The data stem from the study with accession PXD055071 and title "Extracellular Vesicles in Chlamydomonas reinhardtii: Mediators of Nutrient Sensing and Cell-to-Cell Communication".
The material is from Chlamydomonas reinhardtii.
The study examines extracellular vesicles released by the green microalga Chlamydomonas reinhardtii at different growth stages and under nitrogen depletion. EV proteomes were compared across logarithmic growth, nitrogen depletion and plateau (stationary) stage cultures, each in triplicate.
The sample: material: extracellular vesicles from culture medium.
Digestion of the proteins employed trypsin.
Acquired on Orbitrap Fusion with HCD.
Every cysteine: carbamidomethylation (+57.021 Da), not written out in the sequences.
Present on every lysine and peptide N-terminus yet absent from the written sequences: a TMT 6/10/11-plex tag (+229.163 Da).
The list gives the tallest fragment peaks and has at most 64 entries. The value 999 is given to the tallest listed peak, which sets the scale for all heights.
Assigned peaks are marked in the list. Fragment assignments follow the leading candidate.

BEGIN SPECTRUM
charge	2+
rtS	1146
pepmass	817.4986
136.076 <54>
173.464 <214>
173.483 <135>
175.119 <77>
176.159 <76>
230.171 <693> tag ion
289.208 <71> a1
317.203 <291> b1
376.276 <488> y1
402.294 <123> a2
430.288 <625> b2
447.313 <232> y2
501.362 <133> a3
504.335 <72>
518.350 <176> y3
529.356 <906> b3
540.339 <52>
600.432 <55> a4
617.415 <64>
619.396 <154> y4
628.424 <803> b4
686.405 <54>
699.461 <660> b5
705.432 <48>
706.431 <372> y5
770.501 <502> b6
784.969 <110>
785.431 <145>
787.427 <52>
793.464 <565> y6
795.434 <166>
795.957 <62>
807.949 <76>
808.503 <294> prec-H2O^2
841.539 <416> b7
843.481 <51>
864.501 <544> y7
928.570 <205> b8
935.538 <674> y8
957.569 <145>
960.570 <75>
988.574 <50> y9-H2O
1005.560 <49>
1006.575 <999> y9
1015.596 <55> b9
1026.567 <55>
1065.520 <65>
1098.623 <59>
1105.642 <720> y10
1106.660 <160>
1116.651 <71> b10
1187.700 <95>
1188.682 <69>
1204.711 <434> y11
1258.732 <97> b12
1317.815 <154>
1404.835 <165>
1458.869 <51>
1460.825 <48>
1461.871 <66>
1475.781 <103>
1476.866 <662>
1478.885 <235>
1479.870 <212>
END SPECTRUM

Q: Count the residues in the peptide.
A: Number of residues: 13.

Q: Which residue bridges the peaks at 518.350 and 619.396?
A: Delta = 101.046; match: threonine (T) (residue mass 101.048).

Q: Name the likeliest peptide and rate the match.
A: SIVVAAASSTAAK
Confidence: high
Other possibilities: none close

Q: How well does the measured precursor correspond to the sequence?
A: Calculated m/z 817.4981 implies an error of +0.6 ppm.